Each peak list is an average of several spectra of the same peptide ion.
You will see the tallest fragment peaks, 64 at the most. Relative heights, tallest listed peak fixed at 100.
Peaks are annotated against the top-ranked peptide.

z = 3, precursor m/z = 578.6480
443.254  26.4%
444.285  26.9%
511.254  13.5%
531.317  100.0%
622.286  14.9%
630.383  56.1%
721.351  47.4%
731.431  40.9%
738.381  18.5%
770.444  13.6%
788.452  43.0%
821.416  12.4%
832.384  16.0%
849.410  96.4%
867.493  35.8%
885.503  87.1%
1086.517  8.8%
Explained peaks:
y4	444.29
y5 +S	531.32
y6 +V	630.38
y7 +T	731.43
y8 +G	788.45
y9 +P	885.50
y9²⁺	443.25
b6	721.35
b7 +Q	849.41
y8-H2O	770.44
y9-H2O	867.49
b7-NH3	832.38
b10-H2O	1086.52
a7	821.42
Candidates, best first:
* NLIHDQQPGTVSGVIR (prob. 90%)
Chemical formula: C74H124N24O24
Calculated monoisotopic mass: 1732.9220 Da
Intensity explained: 93%
Order not shown by the fragments: N1-Q6, G13-R16

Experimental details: Species sampled: Zea mays. The technique used to fragment the peptides was CID.